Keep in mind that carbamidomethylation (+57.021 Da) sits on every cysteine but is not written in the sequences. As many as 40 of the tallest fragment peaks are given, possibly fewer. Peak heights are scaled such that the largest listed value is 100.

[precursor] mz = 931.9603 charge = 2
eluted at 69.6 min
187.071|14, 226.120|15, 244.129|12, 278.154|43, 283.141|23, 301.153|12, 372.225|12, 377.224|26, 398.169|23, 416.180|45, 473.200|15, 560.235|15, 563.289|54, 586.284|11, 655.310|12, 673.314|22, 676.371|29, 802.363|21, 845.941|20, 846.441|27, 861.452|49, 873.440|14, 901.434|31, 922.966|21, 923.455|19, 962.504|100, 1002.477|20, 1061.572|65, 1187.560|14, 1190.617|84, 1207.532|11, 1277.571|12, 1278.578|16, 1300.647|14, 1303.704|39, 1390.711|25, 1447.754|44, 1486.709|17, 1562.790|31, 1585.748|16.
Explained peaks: 278.154 is y2 +MK, 377.224 is y3 +V, 563.289 is y5 +GE, 676.371 is y6 +L, 861.452 is y8 +GQ, 962.504 is y9 +T, 1061.572 is y10 +V, 1190.617 is y11 +E, 1303.704 is y12 +L, 1447.754 is y14 +GS, 1562.790 is y15 +D, 845.941 is y16++ +K, 301.153 is b3 +GDK, 416.180 is b4 +D, 473.200 is b5 +G, 560.235 is b6 +S, 673.314 is b7 +L, 802.363 is b8 +E, 901.434 is b9 +V, 1002.477 is b10 +T, 1187.560 is b12 +GQ, 1300.647 is b13 +L, 1486.709 is b15 +GE, 283.141 is b3-H2O, 398.169 is b4-H2O, 655.310 is b7-H2O, 873.440 is a9, 922.966 is prec-H2O++, 923.455 is prec-NH3++, 187.071 is int. GE, 244.129 is int. DK, 846.441 is y16++ M+1
Top hit: GDKDGSLEVTGQLGEVMK
Estimated probability: 0.99
Mods: none
Precursor mass error: -1.7 ppm
Matched intensity: 89%
Backbone bonds with an ion: 13 of 17
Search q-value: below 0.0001
Protein match: Lon protease homolog, mitochondrial (LONP1, P36776)
Species: Homo sapiens

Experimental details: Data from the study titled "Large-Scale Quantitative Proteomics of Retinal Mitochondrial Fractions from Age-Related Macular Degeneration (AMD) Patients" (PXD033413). Source species: Homo sapiens. Sample details: material: retinal pigment epithelium, organelle-enriched fraction; clinical group: early AMD (Minnesota Grading System stage 2). Enzymatic digestion was performed using trypsin. The measurements were made on Orbitrap Fusion Lumos.